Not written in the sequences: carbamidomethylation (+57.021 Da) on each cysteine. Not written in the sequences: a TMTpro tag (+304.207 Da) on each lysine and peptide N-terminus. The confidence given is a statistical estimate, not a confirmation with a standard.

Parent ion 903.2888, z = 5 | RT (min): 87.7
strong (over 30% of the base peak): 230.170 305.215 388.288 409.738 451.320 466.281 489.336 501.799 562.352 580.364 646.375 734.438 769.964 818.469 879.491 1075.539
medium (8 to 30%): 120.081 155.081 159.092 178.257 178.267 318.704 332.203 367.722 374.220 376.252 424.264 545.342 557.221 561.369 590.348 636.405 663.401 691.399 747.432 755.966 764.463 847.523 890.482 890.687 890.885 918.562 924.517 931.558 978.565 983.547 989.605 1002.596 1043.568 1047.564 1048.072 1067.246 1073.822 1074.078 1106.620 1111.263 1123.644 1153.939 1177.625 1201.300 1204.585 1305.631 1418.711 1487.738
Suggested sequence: ALFQDVQKPSQDEWGKTQEAMEAALAM[+15.9949]EK (prob. 60%); alternatively ALFQDVQKPSQDEWGKTQEAM[+15.9949]EAALAMEK (prob. 40%)
Peak assignments (best match):
| m/z | ion |
|---|---|
| 451.320 | y1 |
| 580.364 | y2 |
| 1487.738 | y21 2+ |
| 376.252 | b1 |
| 489.336 | b2 |
| 636.405 | b3 |
| 764.463 | b4 |
| 879.491 | b5 |
| 978.565 | b6 |
| 1106.620 | b7 |
| 769.964 | b8 2+ |
| 983.547 | b12 2+ |
| 1048.072 | b13 2+ |
| 1043.568 | b19 3+ |
| 1067.246 | b20 3+ |
| 1153.939 | b22 3+ |
| 1177.625 | b23 3+ |
| 1201.300 | b24 3+ |
| 562.352 | y2-H2O |
| 663.401 | y3-CH4SO |
| 734.438 | y4-CH4SO |
| 847.523 | y5-CH4SO |
| 918.562 | y6-CH4SO |
| 747.432 | b4-NH3 |
| 890.482 | precursor-CH4SO 5+ |
| 557.221 | internal PSQDE |
| 120.081 | imm. F |
| 159.092 | imm. W |
| 305.215 | tag ion |
| 890.687 | precursor-CH4SO 5+ iso1 |
| 890.885 | precursor-CH4SO 5+ iso2 |

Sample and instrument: Organism of origin: Mus musculus. The sample: material: heart. Digestion: trypsin. Instrument: Orbitrap Fusion Lumos (fragmentation by HCD).